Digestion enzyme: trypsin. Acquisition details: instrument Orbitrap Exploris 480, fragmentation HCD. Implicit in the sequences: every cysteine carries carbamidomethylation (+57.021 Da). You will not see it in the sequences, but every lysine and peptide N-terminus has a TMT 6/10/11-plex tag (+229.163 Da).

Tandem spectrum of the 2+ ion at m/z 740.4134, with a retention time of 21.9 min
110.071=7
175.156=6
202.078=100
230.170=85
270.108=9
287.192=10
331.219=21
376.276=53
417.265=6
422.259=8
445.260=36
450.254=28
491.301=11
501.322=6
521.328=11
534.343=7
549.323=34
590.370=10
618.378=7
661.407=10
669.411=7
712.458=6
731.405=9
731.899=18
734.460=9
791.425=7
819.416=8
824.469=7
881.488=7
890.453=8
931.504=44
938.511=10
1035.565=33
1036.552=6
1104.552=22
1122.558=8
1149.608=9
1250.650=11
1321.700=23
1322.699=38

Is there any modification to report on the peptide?
No modification to report.

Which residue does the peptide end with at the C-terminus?
K, that is, lysine.

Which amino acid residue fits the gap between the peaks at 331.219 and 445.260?
The residue mass of asparagine (N) is 114.043, which matches the gap of 114.041.

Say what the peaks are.
376.276 -> y1; 491.301 -> y2; 590.370 -> y3; 661.407 -> y4; 824.469 -> y5; 881.488 -> y6; 938.511 -> y7; 1035.565 -> y8; 1149.608 -> y9; 331.219 -> b1; 445.260 -> b2; 819.416 -> b6; 890.453 -> b7; 1104.552 -> b9; 417.265 -> a2; 791.425 -> a6; 731.405 -> parent-H2O 2+; 731.899 -> parent-NH3 2+; 230.170 -> intact tag

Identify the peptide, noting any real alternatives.
TNPGGYAVDK (99%)

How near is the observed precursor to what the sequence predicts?
We calculate m/z 740.4140, so the error is -0.8 ppm.

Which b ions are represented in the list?
b1, b2, b6, b7 and b9.

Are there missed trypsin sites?
Count: 0.

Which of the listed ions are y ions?
y1, y2, y3, y4, y5, y6, y7, y8 and y9.